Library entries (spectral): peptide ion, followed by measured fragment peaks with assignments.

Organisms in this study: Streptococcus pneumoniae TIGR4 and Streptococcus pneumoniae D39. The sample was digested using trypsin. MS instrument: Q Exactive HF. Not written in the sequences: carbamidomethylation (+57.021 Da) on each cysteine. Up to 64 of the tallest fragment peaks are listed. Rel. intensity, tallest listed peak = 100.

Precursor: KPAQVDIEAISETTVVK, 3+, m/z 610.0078
(129.103 28) "y1-H2O" | (147.113 14) "y1" |
(157.133 13) | (186.124 22) |
(201.124 17) "IS internal" | (217.084 22) |
(246.181 24) "y2" | (284.161 12) |
(297.154 17) "PAQ internal" | (355.069 24) |
(383.152 16) | (401.171 18) |
(413.203 11) | (446.292 9) "y4" |
(500.234 22) | (511.254 19) |
(547.347 25) "y5" | (624.308 13) |
(639.345 48) "b6" | (676.385 21) "y6" |
(677.409 11) | (752.426 34) "b7" |
(753.407 20) | (763.417 100) "y7" |
(765.415 13) | (876.513 20) "y8" |
(881.469 40) "b8" | (947.515 14) |
(952.502 46) "b9"
ID confidence: 99%

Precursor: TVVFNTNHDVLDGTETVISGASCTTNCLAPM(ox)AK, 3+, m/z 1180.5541
(245.096 14) "PM(ox) internal" | (301.190 5) |
(314.133 5) | (316.132 6) "APM(ox) internal" |
(353.149 4) | (365.185 5) "y3" |
(398.239 47) "y4-CH4SO" | (444.223 4) |
(462.238 100) "y4" | (464.232 7) |
(468.176 4) | (469.280 9) |
(486.185 5) | (533.272 23) "y5" |
(646.345 6) | (748.365 4) "b14-H2O²⁺" |
(748.862 5) "b14-NH3²⁺" | (757.366 4) "b14²⁺" |
(806.371 5) | (828.351 4) |
(854.397 6) | (854.895 8) |
(863.413 8) "b16-H2O²⁺" | (864.402 6) |
(913.446 6) "b8" | (920.411 4) |
(1021.486 5) "y9" | (1028.485 11) "b9" |
(1056.467 4) | (1122.544 8) "y10" |
(1123.507 4) | (1127.557 23) "b10" |
(1128.536 15) | (1218.530 5) |
(1240.644 22) "b11" | (1282.546 6) "y11" |
(1305.576 8) "y25-NH3²⁺" | (1355.678 21) "b12" |
(1356.630 15) | (1369.587 10) "y12" |
(1412.678 7) "b13" | (1413.645 4) |
(1426.618 4) | (1433.621 6) |
(1434.572 4) | (1497.650 9) "y14" |
(1499.585 4) | (1520.673 6) "y15-CH4SO" |
(1521.675 6) "y15-CH4SO 13C" | (1525.689 4) |
(1584.664 9) "y15" | (1585.648 7) |
(1586.592 4) | (1642.746 5) "b15" |
(1697.746 5) "y16" | (1699.732 4) |
(1725.757 6) | (1726.817 7) "b16-NH3" |
(1743.744 4) | (1744.795 4) |
(1825.887 4) "b17-NH3" | (1842.846 4) |
(1955.904 5) | (1956.980 6)
ID confidence: 99%

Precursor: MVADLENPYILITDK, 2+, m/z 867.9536
(129.103 9) "y1-H2O" | (130.086 3) "y1-NH3" |
(136.076 4) "immonium Y" | (147.112 9) "y1" |
(158.099 35) | (199.181 3) "IL-CO internal" |
(201.109 10) | (203.121 100) "a2" |
(227.175 5) "IL internal" | (229.122 6) |
(231.116 35) "b2" | (233.126 7) |
(236.318 3) | (243.135 7) "LE internal" |
(261.125 20) "PY internal" | (262.138 13) "y2" |
(271.185 3) | (286.140 14) "VAD internal" |
(299.178 4) | (302.153 9) "b3" |
(357.174 4) "LEN internal" | (358.158 5) "DLE internal" |
(363.188 30) "y3" | (374.208 26) "PYI internal" |
(375.176 8) | (411.189 3) |
(417.181 17) "b4" | (418.178 3) |
(429.198 4) "ADLE internal" | (443.229 3) |
(459.294 6) | (472.202 3) "DLEN internal" |
(476.274 19) "y4" | (485.249 3) |
(486.190 5) | (487.299 19) |
(488.263 12) | (504.205 3) "ENPY internal" |
(528.251 4) | (584.299 4) |
(589.356 29) "y5" | (590.349 6) |
(600.376 5) "PYILI internal" | (601.324 10) |
(617.291 7) | (702.425 12) |
(713.349 4) | (714.404 4) |
(730.373 5) | (787.375 3) |
(816.429 3) | (865.486 4) |
(899.400 3) | (902.440 3) |
(916.426 4) | (962.548 35) "y8" |
(1076.607 14) "y9" | (1077.571 9) |
(1078.635 4) | (1205.638 10) "y10" |
(1504.752 6)
ID confidence: 99%

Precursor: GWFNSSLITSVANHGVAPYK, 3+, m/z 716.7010
(159.093 16) "immonium W" | (169.075 9) |
(170.062 15) | (175.861 7) |
(186.333 7) | (187.086 51) |
(199.086 11) | (201.125 8) "SL internal" |
(202.083 14) "NS internal" | (211.108 20) |
(216.113 88) "a2" | (217.104 10) |
(233.127 12) | (244.109 100) "b2" |
(253.093 12) | (258.150 7) |
(261.127 12) | (262.119 17) "FN internal" |
(270.145 20) | (271.104 16) |
(289.118 9) | (310.178 19) "y2" |
(319.485 8) | (326.134 10) |
(349.154 10) "FNS internal" | (379.198 8) |
(384.180 7) | (397.211 16) |
(398.210 10) | (407.232 42) "y3" |
(425.206 30) | (441.160 9) |
(478.266 26) "y4" | (479.247 16) |
(496.244 26) | (497.253 17) |
(550.272 16) | (571.804 7) "y11²⁺" |
(622.322 8) "y12²⁺" | (622.824 11) "y12²⁺ 13C" |
(634.354 20) "y6" | (679.339 10) |
(696.139 7) | (722.379 15) |
(723.380 16) | (736.379 14) |
(766.390 12) | (771.407 16) "y7" |
(821.435 9) | (822.456 16) "y16²⁺" |
(837.430 22) | (885.448 12) "y8" |
(935.507 12) | (956.492 31) "y9" |
(1055.571 16) "y10" | (1142.583 29) "y11" |
(1226.634 10) "y12-NH3" | (1243.644 47) "y12" |
(1244.623 37) | (1339.727 8) |
(1356.742 20) "y13" | (1357.702 10)
ID confidence: 99%